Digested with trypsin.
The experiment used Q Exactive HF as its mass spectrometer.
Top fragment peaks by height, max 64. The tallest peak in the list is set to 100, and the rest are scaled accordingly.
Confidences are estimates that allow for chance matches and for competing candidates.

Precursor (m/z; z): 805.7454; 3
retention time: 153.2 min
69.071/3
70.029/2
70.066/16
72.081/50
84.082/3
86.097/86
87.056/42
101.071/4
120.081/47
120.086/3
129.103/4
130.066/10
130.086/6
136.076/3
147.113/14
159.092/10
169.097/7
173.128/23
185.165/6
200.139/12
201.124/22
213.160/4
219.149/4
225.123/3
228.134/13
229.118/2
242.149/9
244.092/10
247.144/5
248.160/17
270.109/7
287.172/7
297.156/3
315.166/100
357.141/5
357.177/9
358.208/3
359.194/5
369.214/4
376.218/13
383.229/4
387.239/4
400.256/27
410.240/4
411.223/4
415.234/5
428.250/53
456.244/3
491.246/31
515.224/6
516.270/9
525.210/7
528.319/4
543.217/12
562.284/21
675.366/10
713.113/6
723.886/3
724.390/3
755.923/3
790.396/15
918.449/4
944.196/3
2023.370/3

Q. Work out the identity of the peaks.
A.
147.113  y1
248.160  y2
376.218  y3
491.246  y4
562.284  y5
675.366  y6
790.396  y7
918.449  y8
516.270  y9^2+
201.124  b2
315.166  b3
428.250  b4
129.103  y1-H2O
130.086  y1-NH3
358.208  y3-H2O
359.194  y3-NH3
297.156  b3-H2O
410.240  b4-H2O
411.223  b4-NH3
173.128  a2
287.172  a3
400.256  a4
169.097  internal PA
185.165  internal VI-CO
200.139  internal LN-CO
213.160  internal VI
219.149  internal FV-CO
228.134  internal LN
229.118  internal DL
242.149  internal IQ
244.092  internal QD
247.144  internal FV
270.109  internal PGD
357.141  internal PGDS
357.177  internal IQD
415.234  internal PAFV
456.244  internal VIQD
528.319  internal PAFVI
543.217  internal PGDSW
70.066  immonium P
72.081  immonium V
84.082  immonium K-NH3
86.097  immonium L/I
87.056  immonium N
101.071  immonium Q
120.081  immonium F
159.092  immonium W

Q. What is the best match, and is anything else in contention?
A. SLNLPGDSWPAFVIQDLADQTK
Conf.: confident

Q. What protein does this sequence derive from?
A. Protein disulfide-isomerase (CNAG_06240, J9VW50), residues 301 to 322.

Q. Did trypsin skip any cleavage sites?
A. Missed sites: 0.

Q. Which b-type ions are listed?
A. b2, b3 and b4.